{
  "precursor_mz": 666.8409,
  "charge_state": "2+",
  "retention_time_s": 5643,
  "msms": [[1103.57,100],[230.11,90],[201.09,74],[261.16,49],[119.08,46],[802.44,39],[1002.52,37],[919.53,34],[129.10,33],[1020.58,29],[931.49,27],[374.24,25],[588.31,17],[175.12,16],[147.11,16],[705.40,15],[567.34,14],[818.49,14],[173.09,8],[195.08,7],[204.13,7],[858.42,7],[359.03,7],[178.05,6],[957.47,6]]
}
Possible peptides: {"TQTAETLANIDR": "99%"}
Calculated monoisotopic mass: 1331.6681 Da
Error: -0.6 ppm
Explained intensity: 46%
Cleavages seen: 6 of 11
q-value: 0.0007
Protein: RidA family protein (PP_4435, Q88EL9)
Organism: Pseudomonas putida
Precursor neutral mass: 1331.667 Da
Order taken from the database: T1-Q2, T6-L7, A8-D11
Interpreted peaks:
175.12,y(1) +R
588.31,y(5)
802.44,y(7) +TL
931.49,y(8) +E
1002.52,y(9) +A
1103.57,y(10) +T
230.11,b(2) +TQ
173.09,int(TA)
Apparently also in the isolation window: AELTTLARPYAK, 2+, precursor 667.38. Ions: y(1) 147.11, b(2) 201.09, y(6) 705.40, y(7) 818.49, y(8) 919.53, y(9) 1020.58

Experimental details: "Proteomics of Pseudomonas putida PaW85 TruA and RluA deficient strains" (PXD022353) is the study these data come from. Species of origin: Pseudomonas putida KT2440. The sample: strain: PaW85 (KT2440 isogenic); material: whole cells; genotype: wild type; medium: M9 glucose + casamino acids; time: mid-log phase. The protease here was trypsin. Spectra from LTQ Orbitrap XL.